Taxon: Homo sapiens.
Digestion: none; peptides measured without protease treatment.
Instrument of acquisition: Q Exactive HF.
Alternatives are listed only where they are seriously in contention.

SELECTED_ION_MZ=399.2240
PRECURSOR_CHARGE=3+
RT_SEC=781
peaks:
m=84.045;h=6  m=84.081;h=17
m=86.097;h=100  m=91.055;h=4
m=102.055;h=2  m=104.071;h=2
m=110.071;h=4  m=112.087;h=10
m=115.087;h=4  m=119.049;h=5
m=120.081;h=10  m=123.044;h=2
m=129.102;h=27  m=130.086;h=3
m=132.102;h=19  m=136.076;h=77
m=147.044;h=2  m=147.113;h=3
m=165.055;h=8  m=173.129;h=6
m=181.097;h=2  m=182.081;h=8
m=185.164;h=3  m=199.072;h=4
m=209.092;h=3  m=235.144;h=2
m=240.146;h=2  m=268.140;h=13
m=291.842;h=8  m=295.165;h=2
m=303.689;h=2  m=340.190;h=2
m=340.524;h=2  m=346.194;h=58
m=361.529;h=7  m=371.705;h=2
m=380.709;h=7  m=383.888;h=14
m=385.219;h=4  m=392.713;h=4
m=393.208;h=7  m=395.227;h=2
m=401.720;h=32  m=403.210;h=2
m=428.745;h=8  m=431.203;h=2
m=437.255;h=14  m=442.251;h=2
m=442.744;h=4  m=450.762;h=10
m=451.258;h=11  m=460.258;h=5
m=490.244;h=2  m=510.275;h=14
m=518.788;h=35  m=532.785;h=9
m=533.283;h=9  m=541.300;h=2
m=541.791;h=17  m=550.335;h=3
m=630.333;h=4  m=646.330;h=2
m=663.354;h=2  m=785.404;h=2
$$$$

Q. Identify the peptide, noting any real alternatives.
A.
  [Gln->pyro-Glu]-QRYSKRVYI: very high, 99%

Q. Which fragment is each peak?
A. 132.102 -> y1 | 295.165 -> y2 | 550.335 -> y4 | 268.140 -> b2 | 431.203 -> b3 | 646.330 -> b5 | 401.720 -> b6++ | 451.258 -> b7++ | 532.785 -> b8++ | 785.404 -> b6-NH3 | 392.713 -> b6-H2O++ | 393.208 -> b6-NH3++ | 442.251 -> b7-H2O++ | 442.744 -> b7-NH3++ | 84.045 -> a1 | 240.146 -> a2 | 403.210 -> a3 | 84.081 -> imm(K-NH3) | 86.097 -> imm(L/I) | 112.087 -> imm(R-NH3) | 136.076 -> imm(Y) | 533.283 -> b8++ isotope

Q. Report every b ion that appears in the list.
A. b2, b3, b5, b6, b7 and b8.

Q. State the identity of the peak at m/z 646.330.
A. The peak at m/z 646.330 is the ion b5, which here means the first 5 residues (QRYSK), charge 1+.

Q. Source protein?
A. Dolichyl-diphosphooligosaccharide--protein glycosyltransferase subunit STT3B (STT3B, Q8TCJ2), residues 284 to 292.